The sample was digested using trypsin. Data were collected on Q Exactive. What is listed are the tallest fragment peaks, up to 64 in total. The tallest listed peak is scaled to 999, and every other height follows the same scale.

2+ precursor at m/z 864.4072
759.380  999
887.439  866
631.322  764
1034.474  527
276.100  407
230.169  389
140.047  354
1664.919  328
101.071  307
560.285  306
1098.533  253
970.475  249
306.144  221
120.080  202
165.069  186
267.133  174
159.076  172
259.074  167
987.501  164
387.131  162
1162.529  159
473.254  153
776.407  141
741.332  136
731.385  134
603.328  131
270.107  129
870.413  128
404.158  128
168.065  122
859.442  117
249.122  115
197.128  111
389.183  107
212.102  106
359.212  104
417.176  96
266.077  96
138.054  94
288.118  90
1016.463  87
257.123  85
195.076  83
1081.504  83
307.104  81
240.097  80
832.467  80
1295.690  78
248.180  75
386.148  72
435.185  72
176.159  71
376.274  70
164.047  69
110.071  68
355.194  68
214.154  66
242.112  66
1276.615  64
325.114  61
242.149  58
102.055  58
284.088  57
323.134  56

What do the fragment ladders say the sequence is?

A neutral mass of 1726.800 Da follows from the precursor at m/z 864.4072 with charge 2+.

The b-ion series, read from the N-terminus, with a start of 1.007 (one proton):
b1 359.212: +358.205 = E with the terminal +229.16
b2 473.254: +114.042 = N
b3 560.285: +87.031 = S
b4 631.322: +71.037 = A
b5 759.380: +128.058 = Q
b6 887.439: +128.059 = Q
b7 1034.474: +147.035 = M(+15.99)
b8 1162.529: +128.055 = Q
Delta (MH+ - H2O - last b): 547.27 = residues not identified by this step

These steps get as far as (+229.16)-ENSAQQM(+15.99)Q(547.27 Da), leaving the gaps open.

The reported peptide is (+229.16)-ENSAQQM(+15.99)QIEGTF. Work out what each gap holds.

IEGTF accounts for the 547.27 gap (calc. 547.264).
Whole peptide: calculated 1726.804 Da, measured 1726.800.

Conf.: firm
Fragment ions: 101.071: Q immonium, 102.055: E immonium, 120.080: F immonium, 159.076: int SA, 214.154: int QI-CO, 230.169: cleaved tag, 242.149: int QI, 249.122: y2-H2O, 257.123: int QQ, 267.133: y2, 270.107: int EGT-H2O, 276.100: int QM(+15.99), 288.118: int EGT, 306.144: y3-H2O, 359.212: b1, 389.183: int M(+15.99)QI, 404.158: int QQM(+15.99), 435.185: y4-H2O, 473.254: b2, 560.285: b3, 603.328: a4, 631.322: b4, 731.385: a5, 759.380: b5, 859.442: a6, 870.413: b6-NH3, 887.439: b6, 970.475: b7-CH4SO, 1016.463: b7-H2O, 1034.474: b7, 1098.533: b8-CH4SO, 1162.529: b8